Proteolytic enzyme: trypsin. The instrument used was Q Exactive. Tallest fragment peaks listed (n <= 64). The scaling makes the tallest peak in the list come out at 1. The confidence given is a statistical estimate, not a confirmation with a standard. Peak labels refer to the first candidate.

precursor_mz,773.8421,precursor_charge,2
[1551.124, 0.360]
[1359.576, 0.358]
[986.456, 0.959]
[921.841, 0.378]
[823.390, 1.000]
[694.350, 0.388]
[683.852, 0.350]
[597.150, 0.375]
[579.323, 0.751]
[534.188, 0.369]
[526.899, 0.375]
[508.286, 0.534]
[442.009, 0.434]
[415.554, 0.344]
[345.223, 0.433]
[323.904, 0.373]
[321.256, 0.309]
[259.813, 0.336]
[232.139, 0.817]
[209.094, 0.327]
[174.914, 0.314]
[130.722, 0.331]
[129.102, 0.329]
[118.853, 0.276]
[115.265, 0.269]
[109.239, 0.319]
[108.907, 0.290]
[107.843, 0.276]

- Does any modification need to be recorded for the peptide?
  No modifications to list.

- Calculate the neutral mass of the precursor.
  Neutral mass: 1545.670 Da; formula: (m/z − 1.00728) × 2.

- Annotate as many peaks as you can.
  y2 (232.139) | y3 (345.223) | y4 (508.286) | y5 (579.323) | y6 (694.350) | y7 (823.390) | y8 (986.456)

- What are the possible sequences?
  1) SGSGGSQYEDAYIGR (confident)